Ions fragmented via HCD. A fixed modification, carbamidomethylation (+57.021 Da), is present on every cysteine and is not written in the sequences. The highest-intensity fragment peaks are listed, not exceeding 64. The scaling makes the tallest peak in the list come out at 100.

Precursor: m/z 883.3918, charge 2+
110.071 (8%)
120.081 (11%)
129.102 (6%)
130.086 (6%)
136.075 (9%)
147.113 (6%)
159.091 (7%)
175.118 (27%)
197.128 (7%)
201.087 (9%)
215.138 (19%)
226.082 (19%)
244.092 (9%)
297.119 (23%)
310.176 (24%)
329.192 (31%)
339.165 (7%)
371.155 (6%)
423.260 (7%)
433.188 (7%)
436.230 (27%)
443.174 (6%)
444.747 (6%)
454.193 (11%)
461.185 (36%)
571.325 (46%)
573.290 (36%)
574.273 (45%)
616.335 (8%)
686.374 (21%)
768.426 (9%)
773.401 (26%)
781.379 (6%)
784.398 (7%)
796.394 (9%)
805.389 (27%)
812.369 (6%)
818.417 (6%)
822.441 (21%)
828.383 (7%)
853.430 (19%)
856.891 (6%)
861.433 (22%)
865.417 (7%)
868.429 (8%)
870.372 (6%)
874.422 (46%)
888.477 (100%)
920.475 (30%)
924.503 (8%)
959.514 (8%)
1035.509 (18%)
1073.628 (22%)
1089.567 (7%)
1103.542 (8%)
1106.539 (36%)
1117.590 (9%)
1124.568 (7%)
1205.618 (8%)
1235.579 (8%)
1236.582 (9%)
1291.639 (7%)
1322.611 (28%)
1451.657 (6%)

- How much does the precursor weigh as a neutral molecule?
  Subtract 1.00728 from the m/z and multiply the result by 2: 1764.769 Da.

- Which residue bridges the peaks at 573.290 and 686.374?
  gap=113.084; residue=leucine or isoleucine (L/I); residue mass=113.084

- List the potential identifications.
  1. ENAESEADFSIHFNR [very high]

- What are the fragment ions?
    110.071 imm(H)
  120.081 imm(F)
  175.118 y1
  226.082 b2-H2O
  244.092 b2
  297.119 b3-H2O
  436.230 y3
  573.290 y4
  686.374 y5
  773.401 y6
  920.475 y7
  1035.509 y8
  1106.539 y9
  1235.579 y10
  1236.582 y10 iso1
  1322.611 y11
  1451.657 y12

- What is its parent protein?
  Centrosomal protein of 170 kDa (CEP170, Q5SW79), residues 1556 to 1570 (shared; other genes: 1).

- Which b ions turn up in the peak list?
  b2.

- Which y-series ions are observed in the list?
  y1, y3, y4, y5, y6, y7, y8, y9, y10, y11 and y12.

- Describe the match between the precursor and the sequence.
  Error -0.7 ppm vs. calculated m/z 883.3924.